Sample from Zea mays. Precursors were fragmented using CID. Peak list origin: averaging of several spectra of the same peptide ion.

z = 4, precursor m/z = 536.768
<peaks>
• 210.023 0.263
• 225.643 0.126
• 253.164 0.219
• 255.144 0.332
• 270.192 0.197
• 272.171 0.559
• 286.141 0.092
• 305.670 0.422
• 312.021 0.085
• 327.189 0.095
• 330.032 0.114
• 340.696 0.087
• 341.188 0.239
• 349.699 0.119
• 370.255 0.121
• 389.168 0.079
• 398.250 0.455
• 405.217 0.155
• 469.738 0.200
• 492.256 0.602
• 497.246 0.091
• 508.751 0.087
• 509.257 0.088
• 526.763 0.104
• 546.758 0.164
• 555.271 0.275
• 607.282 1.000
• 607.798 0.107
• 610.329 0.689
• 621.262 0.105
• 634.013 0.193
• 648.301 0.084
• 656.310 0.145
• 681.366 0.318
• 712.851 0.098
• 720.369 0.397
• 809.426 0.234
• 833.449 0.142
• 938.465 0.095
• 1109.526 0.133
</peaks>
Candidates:
1) LRQPDAQENGW(ox)LLDGYPR	high, 99%
Molecular formula: C94H142N28O30; Theoretical neutral mass: 2143.0447 Da; From protein: Adenylate kinase, chloroplastic (ADK1, P43188); Protein positions: 77-94; Protein's organism: Zea mays
Identified fragments:
  272.171 y2
  492.256 y4
  607.282 y5
  720.369 y6
  833.449 y7
  270.192 b2
  398.250 b3
  610.329 b5
  305.670 b5^2
  681.366 b6
  341.188 b6^2
  809.426 b7
  405.217 b7^2
  938.465 b8
  469.738 b8^2
  526.763 b9^2
  1109.526 b10
  555.271 b10^2
  656.310 b11^2
  712.851 b12^2
  255.144 y2-NH3
  509.257 y8-H2O^2
  253.164 b2-NH3
  370.255 a3
  286.141 int LDG
  497.246 int RQPD